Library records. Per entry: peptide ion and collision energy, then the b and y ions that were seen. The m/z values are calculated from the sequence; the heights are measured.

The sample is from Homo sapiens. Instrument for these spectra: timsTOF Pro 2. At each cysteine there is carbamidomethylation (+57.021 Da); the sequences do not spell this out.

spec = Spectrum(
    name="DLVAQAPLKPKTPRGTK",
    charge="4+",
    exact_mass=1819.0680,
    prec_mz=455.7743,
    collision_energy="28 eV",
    ms2=[(647.404,100,"y12 2+"),(563.359,72,"y10 2+"),(611.885,68,"y11 2+"),(442.769,60,"y8 2+"),(711.433,60,"y13 2+"),(680.403,57,"b13 2+"),(506.817,56,"y9 2+"),(659.383,54,"y6"),(884.531,51,"y8"),(558.336,35,"y5"),(1012.626,34,"y9"),(1293.800,18,"y12")]
)

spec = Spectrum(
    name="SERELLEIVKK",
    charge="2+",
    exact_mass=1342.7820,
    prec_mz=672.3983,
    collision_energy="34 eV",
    ms2=[(857.436,100,"b7"),(728.394,86,"b6"),(487.360,61,"y4"),(373.183,57,"b3"),(275.208,56,"y2"),(1197.684,50,"b10"),(970.520,49,"b8"),(615.310,38,"b5"),(842.571,37,"y7"),(374.276,36,"y3"),(1069.589,32,"b9"),(971.614,21,"y8")]
)

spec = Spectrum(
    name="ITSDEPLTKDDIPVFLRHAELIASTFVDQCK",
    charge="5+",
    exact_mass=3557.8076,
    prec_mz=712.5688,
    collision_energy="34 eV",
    ms2=[(796.366,100,"y6"),(417.198,86,"b4"),(649.297,79,"y5"),(857.425,75,"b8"),(550.229,72,"y4"),(435.202,61,"y3"),(1067.559,61,"y18 2+"),(713.359,60,"b13 2+"),(307.143,56,"y2"),(546.241,54,"b5"),(897.413,53,"y7"),(664.833,48,"b12 2+"),(398.687,48,"y6 2+"),(528.245,48,"y9 2+"),(971.020,45,"b17 2+"),(1196.131,45,"b21 2+"),(1055.483,40,"y9"),(944.491,36,"y16 2+"),(1215.574,36,"b11"),(1116.086,35,"y19 2+"),(1139.589,34,"b20 2+"),(984.445,31,"y8"),(1382.232,31,"b25 2+"),(1281.651,27,"y11"),(643.293,24,"b6"),(1230.141,24,"y21 2+"),(608.291,21,"b11 2+")]
)

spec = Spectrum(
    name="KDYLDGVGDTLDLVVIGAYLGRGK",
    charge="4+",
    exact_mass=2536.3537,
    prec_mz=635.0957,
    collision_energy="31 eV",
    ms2=[(680.901,100,"y13 2+"),(1132.684,75,"y11"),(873.991,69,"y17 2+"),(821.463,63,"y8"),(623.388,58,"y12 2+"),(566.846,56,"y11 2+"),(791.393,51,"b7"),(963.442,51,"b9"),(635.304,49,"b5"),(467.777,47,"y9 2+"),(417.257,33,"y4"),(934.547,28,"y9"),(692.325,27,"b6")]
)

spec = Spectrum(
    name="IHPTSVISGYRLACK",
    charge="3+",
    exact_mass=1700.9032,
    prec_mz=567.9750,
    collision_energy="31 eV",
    ms2=[(726.387,100,"y13 2+"),(954.483,27,"y8"),(677.861,22,"y12 2+"),(251.150,15,"b2"),(867.451,14,"y7"),(1067.567,9,"y9"),(627.337,9,"y11 2+"),(477.745,9,"y8 2+"),(307.143,9,"y2"),(378.181,9,"y3"),(583.821,7,"y10 2+"),(491.265,6,"y4"),(449.251,5,"b4"),(1253.667,5,"y11"),(662.872,4,"b12 2+"),(892.489,4,"b9"),(647.366,4,"y5"),(810.429,3,"y6"),(1354.715,3,"y12"),(534.287,3,"y9 2+"),(635.351,3,"b6"),(1166.635,3,"y10"),(748.435,3,"b7"),(536.283,3,"b5"),(778.406,3,"b14 2+"),(1451.767,2,"y13"),(794.917,2,"y14 2+")]
)

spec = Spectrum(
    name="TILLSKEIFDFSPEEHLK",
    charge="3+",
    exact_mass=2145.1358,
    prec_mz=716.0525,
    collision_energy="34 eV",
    ms2=[(746.408,100,"b13 2+"),(853.425,86,"y14 2+"),(215.139,79,"b2"),(1160.656,78,"b10"),(393.242,75,"b7 2+"),(376.701,75,"y6 2+"),(752.394,73,"y6"),(943.980,69,"b16 2+"),(839.426,69,"y7"),(526.298,60,"y4"),(966.509,59,"y16 2+"),(909.967,58,"y15 2+"),(898.561,50,"b8"),(697.882,49,"b12 2+"),(655.341,47,"y5"),(656.434,47,"b6"),(580.832,29,"b10 2+"),(785.477,28,"b7"),(986.494,26,"y8"),(1490.716,24,"y12"),(328.223,23,"b3"),(1101.521,20,"y9"),(1248.589,15,"y10")]
)

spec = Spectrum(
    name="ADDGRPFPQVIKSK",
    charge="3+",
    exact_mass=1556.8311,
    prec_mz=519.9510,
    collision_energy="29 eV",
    ms2=[(574.392,100,"y5"),(743.904,98,"y13 2+"),(686.391,87,"y12 2+"),(492.730,82,"b9 2+"),(380.175,74,"b7 2+"),(628.877,73,"y11 2+"),(759.342,71,"b7"),(400.255,51,"y7 2+"),(428.701,51,"b8 2+"),(946.572,47,"y8"),(515.221,43,"b5"),(362.240,35,"y3"),(612.274,35,"b6"),(475.324,27,"y4"),(799.504,27,"y7"),(1083.522,24,"b10"),(1043.625,23,"y9"),(702.451,20,"y6"),(984.453,12,"b9")]
)

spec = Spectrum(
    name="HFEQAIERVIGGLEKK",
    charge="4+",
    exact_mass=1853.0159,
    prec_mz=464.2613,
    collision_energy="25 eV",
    ms2=[(669.352,100,"b12 2+"),(506.254,79,"b8 2+"),(259.171,61,"y4 2+"),(613.273,56,"b5"),(621.382,55,"y11 2+"),(725.894,55,"b13 2+"),(287.682,52,"y5 2+"),(517.334,50,"y4"),(285.135,49,"b2"),(564.840,49,"y10 2+"),(542.236,47,"b4"),(631.377,46,"y6"),(500.319,44,"y9 2+"),(790.415,44,"b14 2+"),(656.901,42,"y12 2+"),(555.788,39,"b9 2+"),(414.177,37,"b3"),(404.250,30,"y3"),(574.356,29,"y5"),(854.462,29,"b15 2+"),(744.461,26,"y7"),(855.400,24,"b7"),(275.208,24,"y2"),(726.357,22,"b6")]
)

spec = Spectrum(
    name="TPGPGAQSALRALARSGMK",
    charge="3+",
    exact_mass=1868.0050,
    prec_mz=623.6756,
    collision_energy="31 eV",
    ms2=[(630.864,100,"y12 2+"),(807.449,89,"y16 2+"),(835.960,86,"y17 2+"),(422.207,85,"y4"),(481.241,82,"b6"),(610.841,81,"b13 2+"),(495.287,76,"y9 2+"),(256.129,73,"b3"),(758.922,66,"y15 2+"),(694.893,64,"y13 2+"),(649.345,55,"y6"),(1173.688,45,"y11"),(554.299,43,"b12 2+"),(833.466,27,"y8")]
)

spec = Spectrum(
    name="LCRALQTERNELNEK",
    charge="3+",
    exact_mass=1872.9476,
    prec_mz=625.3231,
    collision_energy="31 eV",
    ms2=[(687.355,100,"y11 2+"),(686.344,93,"b11 2+"),(430.223,84,"b3"),(564.801,80,"b9 2+"),(503.282,69,"y4"),(742.886,69,"b12 2+"),(371.705,62,"b6 2+"),(799.907,60,"b13 2+"),(276.155,58,"y2"),(722.873,56,"y12 2+"),(800.924,55,"y13 2+"),(864.428,55,"b14 2+"),(972.493,44,"b8"),(746.368,39,"y6"),(621.822,28,"b10 2+"),(501.260,21,"b4")]
)